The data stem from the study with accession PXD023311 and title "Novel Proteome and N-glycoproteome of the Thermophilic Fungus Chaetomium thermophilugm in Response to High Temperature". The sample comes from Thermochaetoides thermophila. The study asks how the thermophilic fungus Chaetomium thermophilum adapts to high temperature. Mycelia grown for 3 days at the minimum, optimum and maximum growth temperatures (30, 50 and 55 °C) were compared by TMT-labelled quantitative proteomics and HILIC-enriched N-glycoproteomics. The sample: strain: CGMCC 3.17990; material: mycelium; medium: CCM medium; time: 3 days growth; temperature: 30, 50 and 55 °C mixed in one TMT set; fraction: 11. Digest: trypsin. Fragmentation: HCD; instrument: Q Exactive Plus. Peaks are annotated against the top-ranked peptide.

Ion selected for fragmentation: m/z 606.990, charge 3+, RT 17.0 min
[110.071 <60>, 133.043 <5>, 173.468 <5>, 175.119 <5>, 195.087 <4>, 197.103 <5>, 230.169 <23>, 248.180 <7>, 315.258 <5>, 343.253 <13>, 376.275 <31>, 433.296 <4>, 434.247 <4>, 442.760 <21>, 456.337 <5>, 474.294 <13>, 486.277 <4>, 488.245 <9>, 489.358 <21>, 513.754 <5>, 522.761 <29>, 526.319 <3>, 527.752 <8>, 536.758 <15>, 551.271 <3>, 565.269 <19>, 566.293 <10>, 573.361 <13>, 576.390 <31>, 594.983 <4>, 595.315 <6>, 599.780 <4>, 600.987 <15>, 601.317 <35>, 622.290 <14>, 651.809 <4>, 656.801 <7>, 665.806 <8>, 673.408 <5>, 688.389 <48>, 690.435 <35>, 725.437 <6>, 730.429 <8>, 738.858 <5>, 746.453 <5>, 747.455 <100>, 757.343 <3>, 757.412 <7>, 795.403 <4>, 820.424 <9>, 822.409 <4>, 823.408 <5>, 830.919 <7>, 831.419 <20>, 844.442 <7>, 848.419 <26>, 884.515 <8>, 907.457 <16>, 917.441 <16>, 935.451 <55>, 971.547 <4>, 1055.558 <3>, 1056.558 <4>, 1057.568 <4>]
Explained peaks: 376.275: y1, 489.358: y2, 576.390: y3, 690.435: y4, 747.455: y5, 884.515: y6, 442.760: y6^2, 971.547: y7, 486.277: y7^2, 566.293: y8^2, 738.858: y11^2, 343.253: b1, 474.294: b2, 573.361: b3, 688.389: b4, 848.419: b5, 935.451: b6, 536.758: b7^2, 565.269: b8^2, 622.290: b9^2, 665.806: b10^2, 673.408: y4-NH3, 730.429: y5-NH3, 434.247: y6-NH3^2, 917.441: b6-H2O, 527.752: b7-H2O^2, 656.801: b10-H2O^2, 315.258: a1, 820.424: a5, 907.457: a6, 600.987: precursor-H2O^3, 601.317: precursor-NH3^3, 195.087: internal-HG, 110.071: Imm-H, 133.043: Imm-C(cam), 230.169: intact tag
First choice: [TMT6plex]-LMVDC[Carbamidomethyl]SHGNSLK[TMT6plex] [0.99]
Calculated mass: 1817.9534 Da; Share of listed intensity explained: 80%; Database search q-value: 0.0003; Protein match: Phospho-2-dehydro-3-deoxyheptonate aldolase (CTHT_0059500, G0SES1); Position in protein: 277-288; Organism: Chaetomium thermophilum; Observed mass: 1817.948 Da